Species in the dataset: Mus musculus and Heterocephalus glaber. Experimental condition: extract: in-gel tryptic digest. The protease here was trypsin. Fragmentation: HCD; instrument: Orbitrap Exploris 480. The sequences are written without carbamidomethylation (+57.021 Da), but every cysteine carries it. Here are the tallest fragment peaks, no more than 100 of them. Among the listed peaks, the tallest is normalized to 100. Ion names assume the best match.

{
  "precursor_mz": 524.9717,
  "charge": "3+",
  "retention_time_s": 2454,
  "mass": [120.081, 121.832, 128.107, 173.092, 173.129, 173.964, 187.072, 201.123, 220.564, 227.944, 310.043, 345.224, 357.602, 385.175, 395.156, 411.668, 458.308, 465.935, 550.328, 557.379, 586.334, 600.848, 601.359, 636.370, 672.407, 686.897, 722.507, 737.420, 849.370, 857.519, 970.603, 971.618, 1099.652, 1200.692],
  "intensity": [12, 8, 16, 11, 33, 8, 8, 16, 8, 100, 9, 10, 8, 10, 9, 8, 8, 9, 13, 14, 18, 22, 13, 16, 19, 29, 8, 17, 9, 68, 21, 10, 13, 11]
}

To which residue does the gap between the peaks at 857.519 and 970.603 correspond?
They sit 113.084 apart, and that matches leucine or isoleucine (L/I) (residue mass 113.084).

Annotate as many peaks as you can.
  345.224 y3 +GLR
  458.308 y4 +I
  557.379 y5 +V
  672.407 y6 +D
  857.519 y8 +GK
  970.603 y9 +I
  1099.652 y10 +E
  550.328 y10(2+)
  1200.692 y11 +T
  600.848 y11(2+)
  636.370 y12(2+) +A
  686.897 y13(2+) +T
  737.420 y14(2+) +T
  201.123 b2 +VT
  173.129 a2
  173.092 TA internal

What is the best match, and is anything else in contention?
VTTATEIGKDVIGLR
Confidence in the match: 99%

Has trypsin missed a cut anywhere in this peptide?
1 missed: after K9.